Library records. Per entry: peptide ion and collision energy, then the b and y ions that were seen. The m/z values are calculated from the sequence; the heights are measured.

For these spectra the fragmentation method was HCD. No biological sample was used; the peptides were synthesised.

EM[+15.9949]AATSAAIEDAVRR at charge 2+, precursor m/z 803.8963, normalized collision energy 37
* 175.12 | 100 (y1)
* 277.09 | 22 (b2)
* 348.12 | 19 (b3)
* 500.78 | 19 (y9 2+)
* 501.33 | 81 (y4)
* 544.30 | 16 (y10 2+)
* 594.82 | 8 (y11 2+)
* 616.35 | 19 (y5)
* 630.34 | 22 (y12 2+)
* 665.86 | 41 (y13 2+)
* 739.38 | 8 (y14 2+)
* 745.40 | 8 (y6)
* 858.48 | 8 (y7)
* 929.52 | 19 (y8)
* 1087.59 | 16 (y10)
* 1188.63 | 16 (y11)

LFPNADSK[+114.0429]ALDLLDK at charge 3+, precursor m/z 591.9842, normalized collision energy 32
* 147.11 | 7 (y1)
* 261.16 | 19 (b2)
* 262.14 | 19 (y2)
* 375.22 | 11 (y3)
* 488.31 | 14 (y4)
* 515.30 | 1 (y8 2+)
* 558.82 | 3 (y9 2+)
* 603.33 | 22 (y5)
* 616.33 | 2 (y10 2+)
* 651.85 | 7 (y11 2+)
* 700.36 | 12 (b12 2+)
* 708.87 | 7 (y12 2+)
* 716.42 | 21 (y6)
* 757.40 | 100 (y13 2+)
* 787.46 | 24 (y7)
* 830.93 | 6 (y14 2+)
* 1029.59 | 5 (y8)
* 1116.63 | 9 (y9)
* 1231.65 | 9 (y10)
* 1302.69 | 11 (y11)
* 1416.73 | 4 (y12)

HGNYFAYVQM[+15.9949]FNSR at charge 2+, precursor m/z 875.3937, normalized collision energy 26
* 175.12 | 11 (y1)
* 195.09 | 100 (b2)
* 262.15 | 11 (y2)
* 309.13 | 44 (b3)
* 376.19 | 9 (y3)
* 472.19 | 60 (b4)
* 523.26 | 15 (y4)
* 619.26 | 65 (b5)
* 670.30 | 15 (y5)
* 690.30 | 59 (b6)
* 798.36 | 57 (y6)
* 806.86 | 5 (y13 2+)
* 853.36 | 35 (b7)
* 897.42 | 38 (y7)
* 952.43 | 37 (b8)
* 1060.49 | 63 (y8)
* 1080.49 | 17 (b9)
* 1131.53 | 80 (y9)
* 1227.53 | 5 (b10)
* 1278.59 | 49 (y10)
* 1441.66 | 17 (y11)
* 1555.70 | 25 (y12)
* 1612.72 | 14 (y13)

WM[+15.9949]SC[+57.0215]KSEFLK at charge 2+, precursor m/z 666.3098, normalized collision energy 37
* 147.11 | 100 (y1)
* 260.20 | 40 (y2)
* 334.12 | 25 (b2)
* 407.27 | 30 (y3)
* 421.15 | 7 (b3)
* 499.75 | 12 (y8 2+)
* 536.31 | 18 (y4)
* 573.27 | 16 (y9 2+)
* 623.34 | 47 (y5)
* 751.43 | 20 (y6)
* 796.31 | 4 (b6)
* 911.47 | 16 (y7)
* 925.35 | 9 (b7)
* 998.50 | 63 (y8)
* 1072.42 | 6 (b8)

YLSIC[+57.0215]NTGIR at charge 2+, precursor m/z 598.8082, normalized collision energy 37
* 175.12 | 12 (y1)
* 277.15 | 19 (b2)
* 288.20 | 1 (y2)
* 345.22 | 5 (y3)
* 360.68 | 2 (y6 2+)
* 364.19 | 6 (b3)
* 446.27 | 6 (y4)
* 560.32 | 13 (y5)
* 720.35 | 52 (y6)
* 833.43 | 21 (y7)
* 920.46 | 100 (y8)
* 1033.55 | 8 (y9)

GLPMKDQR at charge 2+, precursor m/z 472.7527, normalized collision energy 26
* 171.11 | 3 (b2)
* 268.17 | 1 (b3)
* 303.18 | 25 (y2)
* 387.70 | 100 (y6 2+)
* 418.20 | 2 (y3)
* 546.30 | 7 (y4)
* 642.33 | 8 (b6)
* 677.34 | 6 (y5)
* 774.39 | 22 (y6)

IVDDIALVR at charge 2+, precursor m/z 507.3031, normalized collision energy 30
* 175.12 | 3 (y1)
* 213.16 | 21 (b2)
* 274.19 | 2 (y2)
* 328.19 | 3 (b3)
* 387.27 | 4 (y3)
* 443.21 | 5 (b4)
* 458.31 | 16 (y4)
* 571.39 | 14 (y5)
* 686.42 | 12 (y6)
* 801.45 | 100 (y7)
* 900.51 | 25 (y8)

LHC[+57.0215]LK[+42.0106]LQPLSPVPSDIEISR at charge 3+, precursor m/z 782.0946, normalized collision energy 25
* 175.12 | 6 (y1)
* 251.15 | 6 (b2)
* 347.69 | 5 (b5 2+)
* 375.24 | 2 (y3)
* 404.23 | 7 (b6 2+)
* 411.18 | 3 (b3)
* 458.74 | 53 (y8 2+)
* 468.26 | 21 (b7 2+)
* 504.28 | 3 (y4)
* 508.27 | 3 (y9 2+)
* 516.79 | 18 (b8 2+)
* 524.26 | 3 (b4)
* 556.80 | 16 (y10 2+)
* 573.33 | 8 (b9 2+)
* 600.32 | 20 (y11 2+)
* 616.84 | 19 (b10 2+)
* 617.36 | 25 (y5)
* 656.86 | 5 (y12 2+)
* 665.37 | 7 (b11 2+)
* 694.37 | 19 (b5)
* 705.39 | 26 (y13 2+)
* 714.91 | 7 (b12 2+)
* 732.39 | 7 (y6)
* 769.41 | 3 (y14 2+)
* 807.45 | 21 (b6)
* 819.42 | 5 (y7)
* 916.47 | 100 (y8)
* 935.51 | 76 (b7)
* 1015.54 | 6 (y9)
* 1112.59 | 70 (y10)
* 1145.65 | 9 (b9)
* 1199.63 | 41 (y11)
* 1232.68 | 13 (b10)
* 1312.71 | 2 (y12)
* 1409.76 | 9 (y13)
* 1428.80 | 5 (b12)

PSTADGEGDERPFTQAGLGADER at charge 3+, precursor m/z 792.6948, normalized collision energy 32
* 175.12 | 17 (y1)
* 185.09 | 24 (b2)
* 286.14 | 12 (b3)
* 304.16 | 100 (y2)
* 357.18 | 6 (b4)
* 419.19 | 2 (y3)
* 472.20 | 16 (b5)
* 490.23 | 1 (y4)
* 547.25 | 8 (y5)
* 558.23 | 1 (b11 2+)
* 631.31 | 2 (y12 2+)
* 658.27 | 2 (b7)
* 660.33 | 2 (y6)
* 709.36 | 9 (y13 2+)
* 717.35 | 11 (y7)
* 773.88 | 69 (y14 2+)
* 788.39 | 8 (y8)
* 830.32 | 4 (b9)
* 831.40 | 4 (y15 2+)
* 859.91 | 28 (y16 2+)
* 915.42 | 2 (b18 2+)
* 916.45 | 4 (y9)
* 924.43 | 8 (y17 2+)
* 943.93 | 3 (b19 2+)
* 952.94 | 64 (y18 2+)
* 1010.45 | 35 (y19 2+)
* 1017.50 | 3 (y10)
* 1036.96 | 3 (b21 2+)
* 1045.97 | 26 (y20 2+)
* 1096.50 | 29 (y21 2+)
* 1101.48 | 1 (b22 2+)
* 1140.01 | 35 (y22 2+)
* 1261.62 | 9 (y12)
* 1716.75 | 3 (b17)